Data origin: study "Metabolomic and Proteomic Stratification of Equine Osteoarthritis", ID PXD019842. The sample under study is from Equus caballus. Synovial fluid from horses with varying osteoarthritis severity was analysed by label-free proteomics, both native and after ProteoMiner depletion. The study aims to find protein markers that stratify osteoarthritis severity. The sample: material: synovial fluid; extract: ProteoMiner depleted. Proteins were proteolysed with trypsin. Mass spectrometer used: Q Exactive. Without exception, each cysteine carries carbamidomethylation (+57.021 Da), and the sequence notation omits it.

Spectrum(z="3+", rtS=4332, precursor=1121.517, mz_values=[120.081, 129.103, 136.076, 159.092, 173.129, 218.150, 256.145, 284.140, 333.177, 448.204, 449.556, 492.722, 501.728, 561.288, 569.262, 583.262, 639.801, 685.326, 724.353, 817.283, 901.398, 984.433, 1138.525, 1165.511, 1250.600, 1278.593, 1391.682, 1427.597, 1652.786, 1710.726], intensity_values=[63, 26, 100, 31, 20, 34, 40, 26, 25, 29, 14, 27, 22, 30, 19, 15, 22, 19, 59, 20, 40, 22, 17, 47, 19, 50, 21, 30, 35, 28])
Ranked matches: {"TSRNPETDTYILFNPWCEEDAVYLDDAK": 0.99}
Modifications: only the fixed ones
Formula: C148H216N36O52S
Explained intensity: 94%
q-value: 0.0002
Organism: Equus caballus
Order taken from the database: T1-E6, T7-D8, F13-N14, P15-W16, C17-E18, E19-V22, A27-K28
Fragment annotation:
120.081 F immonium
129.103 y1-H2O
136.076 Y immonium
159.092 W immonium
218.150 y2
256.145 int(PW-CO)
284.140 int(PW)
333.177 y3
448.204 y4
492.722 b9-H2O++
501.728 b9++
561.288 y5
583.262 b10++
639.801 b11++
685.326 b6
724.353 y6
817.283 int(PWCEED)
901.398 b8
984.433 b9-H2O
1138.525 y10
1165.511 b10
1250.600 a11
1278.593 b11
1391.682 b12
1427.597 y12
1652.786 b14
1710.726 y14